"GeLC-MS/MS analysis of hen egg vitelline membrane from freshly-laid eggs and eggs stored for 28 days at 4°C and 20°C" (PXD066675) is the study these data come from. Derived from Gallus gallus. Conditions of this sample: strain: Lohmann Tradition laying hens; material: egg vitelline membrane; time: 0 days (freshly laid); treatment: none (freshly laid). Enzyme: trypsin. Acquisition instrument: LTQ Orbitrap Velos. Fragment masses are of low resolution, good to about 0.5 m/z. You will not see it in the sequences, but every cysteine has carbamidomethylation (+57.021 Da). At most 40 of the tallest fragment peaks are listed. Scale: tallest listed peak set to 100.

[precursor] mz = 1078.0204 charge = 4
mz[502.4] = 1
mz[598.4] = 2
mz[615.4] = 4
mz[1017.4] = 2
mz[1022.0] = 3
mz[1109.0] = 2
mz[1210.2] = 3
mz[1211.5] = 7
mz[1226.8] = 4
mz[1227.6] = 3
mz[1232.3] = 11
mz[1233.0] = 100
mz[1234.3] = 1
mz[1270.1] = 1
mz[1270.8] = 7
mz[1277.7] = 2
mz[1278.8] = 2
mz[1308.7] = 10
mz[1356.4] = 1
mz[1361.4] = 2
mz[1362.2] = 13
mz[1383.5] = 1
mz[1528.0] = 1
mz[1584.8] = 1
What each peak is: 502.4 (b(4)), 615.4 (b(5)), 1277.7 (y(11))
Match: NLCNIPCSALLSSDITASVNCAKKIVSDGNGM[Oxidation]NAWVAWR (confidence 60%)
Precursor neutral mass: 4308.052 Da